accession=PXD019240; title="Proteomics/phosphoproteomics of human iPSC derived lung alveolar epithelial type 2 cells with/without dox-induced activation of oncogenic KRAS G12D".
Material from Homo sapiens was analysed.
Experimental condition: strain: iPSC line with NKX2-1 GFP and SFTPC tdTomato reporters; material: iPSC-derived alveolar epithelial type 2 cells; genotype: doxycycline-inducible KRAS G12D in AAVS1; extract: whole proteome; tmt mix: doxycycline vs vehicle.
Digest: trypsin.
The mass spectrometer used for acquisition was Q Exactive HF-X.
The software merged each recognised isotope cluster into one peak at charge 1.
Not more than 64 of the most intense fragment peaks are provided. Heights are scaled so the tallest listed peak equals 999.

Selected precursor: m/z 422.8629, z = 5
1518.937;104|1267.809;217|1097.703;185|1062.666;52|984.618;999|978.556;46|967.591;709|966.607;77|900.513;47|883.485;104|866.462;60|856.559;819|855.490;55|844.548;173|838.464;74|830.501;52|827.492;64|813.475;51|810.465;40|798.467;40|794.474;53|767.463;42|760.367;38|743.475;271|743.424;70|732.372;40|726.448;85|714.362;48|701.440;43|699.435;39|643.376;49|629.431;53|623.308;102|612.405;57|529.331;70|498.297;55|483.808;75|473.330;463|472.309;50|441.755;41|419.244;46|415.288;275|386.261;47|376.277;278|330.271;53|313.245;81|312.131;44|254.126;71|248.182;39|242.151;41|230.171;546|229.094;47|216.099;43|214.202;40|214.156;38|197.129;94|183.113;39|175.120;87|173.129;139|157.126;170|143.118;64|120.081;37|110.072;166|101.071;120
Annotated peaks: y(6) (984.618), y(5) (856.559), y(6)-NH3 (967.591), intact tag (230.171), y(2) (473.330), y(1) (376.277), b(2) (415.288), y(4) (743.475), y(9) (1267.809), y(7) (1097.703), imm(Q) (101.071), b(7)-NH3 (883.485), y(4)-NH3 (726.448), b(3) (529.331), y(3)-NH3 (612.405), b(8)-H2O++ (498.297), y(3) (629.431), internal K[+229.1629]N (472.309), b(4) (643.376), internal NN (229.094), b(7) (900.513), internal NT (216.099), b(7)-H2O++ (441.755), internal IQ (242.151), internal IQ-CO (214.156)
Peptide: GK[+229.1629]NNTVGLIQLNRPK[+229.1629]
Assignment confidence: 99%
Lower-ranked matches: none close
Formula: C87[13C]8H166N26[15N]2O25
Theoretical neutral mass: 2109.2788 Da
Error: -0.3 ppm
Explained intensity: 68%
Bond coverage: 12 of 14
Neutral mass: 2109.278 Da